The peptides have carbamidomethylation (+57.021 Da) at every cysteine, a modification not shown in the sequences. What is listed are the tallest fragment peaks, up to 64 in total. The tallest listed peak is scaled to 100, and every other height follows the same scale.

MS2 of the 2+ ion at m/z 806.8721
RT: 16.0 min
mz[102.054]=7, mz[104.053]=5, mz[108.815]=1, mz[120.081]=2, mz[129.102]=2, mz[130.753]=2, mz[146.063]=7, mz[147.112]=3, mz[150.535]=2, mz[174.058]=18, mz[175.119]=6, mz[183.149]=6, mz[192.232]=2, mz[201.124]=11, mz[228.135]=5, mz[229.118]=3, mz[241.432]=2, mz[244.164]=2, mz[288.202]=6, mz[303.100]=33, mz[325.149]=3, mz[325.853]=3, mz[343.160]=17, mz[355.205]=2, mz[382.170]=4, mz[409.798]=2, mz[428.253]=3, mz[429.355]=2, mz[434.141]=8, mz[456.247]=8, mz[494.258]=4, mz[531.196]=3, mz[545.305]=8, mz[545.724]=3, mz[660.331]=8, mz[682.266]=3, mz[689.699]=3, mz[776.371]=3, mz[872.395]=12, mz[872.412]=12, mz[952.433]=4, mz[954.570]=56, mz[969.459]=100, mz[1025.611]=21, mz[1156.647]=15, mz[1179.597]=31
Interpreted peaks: 175.119 (y1); 288.202 (y2); 545.305 (y4); 660.331 (y5); 872.412 (y7); 969.459 (y8); 1179.597 (y10); 174.058 (b1); 303.100 (b2); 434.141 (b3); 531.196 (b4); 952.433 (y8-NH3); 146.063 (a1); 682.266 (int. PPDDQE); 102.054 (imm. E); 104.053 (imm. M)
Top candidate: [Acetyl]-MEMPLPPDDQELR
Confidence: high, 99%
Elemental formula: C68H109N17O24S2 | Theoretical neutral mass: 1611.7273 Da | Cleavages seen: 10 of 12 | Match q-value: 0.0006 | Precursor neutral mass: 1611.730 Da | Stretches of unproven order: P7-D8, Q10-E11

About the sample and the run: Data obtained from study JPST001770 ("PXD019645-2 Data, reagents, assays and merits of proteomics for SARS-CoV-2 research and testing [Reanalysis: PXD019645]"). Proteolytic enzyme: trypsin. Spectrometer: Orbitrap Fusion Lumos.